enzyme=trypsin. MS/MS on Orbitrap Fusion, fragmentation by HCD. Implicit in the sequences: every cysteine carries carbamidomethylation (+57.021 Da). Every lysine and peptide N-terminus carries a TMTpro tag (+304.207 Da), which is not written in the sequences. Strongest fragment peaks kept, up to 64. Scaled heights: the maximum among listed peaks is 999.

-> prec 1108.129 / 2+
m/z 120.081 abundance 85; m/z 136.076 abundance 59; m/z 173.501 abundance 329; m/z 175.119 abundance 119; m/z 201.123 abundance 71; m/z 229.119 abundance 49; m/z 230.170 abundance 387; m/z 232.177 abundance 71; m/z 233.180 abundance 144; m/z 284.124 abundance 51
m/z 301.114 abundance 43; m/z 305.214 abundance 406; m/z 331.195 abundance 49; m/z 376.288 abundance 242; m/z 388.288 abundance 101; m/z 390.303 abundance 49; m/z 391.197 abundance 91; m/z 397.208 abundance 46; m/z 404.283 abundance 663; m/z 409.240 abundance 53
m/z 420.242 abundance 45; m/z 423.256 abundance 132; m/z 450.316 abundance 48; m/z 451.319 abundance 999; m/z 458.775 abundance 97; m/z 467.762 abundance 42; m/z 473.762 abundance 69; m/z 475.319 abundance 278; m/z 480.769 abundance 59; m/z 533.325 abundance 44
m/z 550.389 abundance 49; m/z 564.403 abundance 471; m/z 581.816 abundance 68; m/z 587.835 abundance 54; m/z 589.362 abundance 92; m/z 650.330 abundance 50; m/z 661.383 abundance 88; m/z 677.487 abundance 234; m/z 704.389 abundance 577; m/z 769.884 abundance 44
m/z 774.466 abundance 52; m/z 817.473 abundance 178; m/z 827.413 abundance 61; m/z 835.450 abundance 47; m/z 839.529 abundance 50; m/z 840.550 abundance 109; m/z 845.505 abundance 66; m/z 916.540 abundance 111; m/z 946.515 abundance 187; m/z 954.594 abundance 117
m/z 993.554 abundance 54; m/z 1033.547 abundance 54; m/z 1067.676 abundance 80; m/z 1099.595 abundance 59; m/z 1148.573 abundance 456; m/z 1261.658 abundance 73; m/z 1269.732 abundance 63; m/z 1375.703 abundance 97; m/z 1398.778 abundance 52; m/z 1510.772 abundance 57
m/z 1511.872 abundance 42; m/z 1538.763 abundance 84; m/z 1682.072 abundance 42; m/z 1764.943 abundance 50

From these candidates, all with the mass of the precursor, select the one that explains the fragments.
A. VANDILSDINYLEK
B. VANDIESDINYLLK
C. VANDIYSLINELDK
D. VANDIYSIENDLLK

Answer B: VANDIESDINYLLK. Matched fragment ions of the b and y series: 9 for A, 21 for B, 9 for C and 12 for D.

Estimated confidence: 99%
Identified fragments: y1 at 451.319, y2 at 564.403, y3 at 677.487, y4 at 840.550, y5 at 954.594, y6 at 1067.676, y8 at 1269.732, y9 at 1398.778, y10 at 1511.872, b1 at 404.283, b2 at 475.319, b3 at 589.362, b4 at 704.389, b5 at 817.473, b6 at 946.515, b7 at 1033.547, b8 at 1148.573, b9 at 1261.658, b10 at 1375.703, b11 at 1538.763, b13 at 1764.943, a1 at 376.288, a11 at 1510.772, internal DI-CO at 201.123, internal DI at 229.119, internal AND at 301.114, internal INY at 391.197, Y immonium at 136.076, cleaved tag at 305.214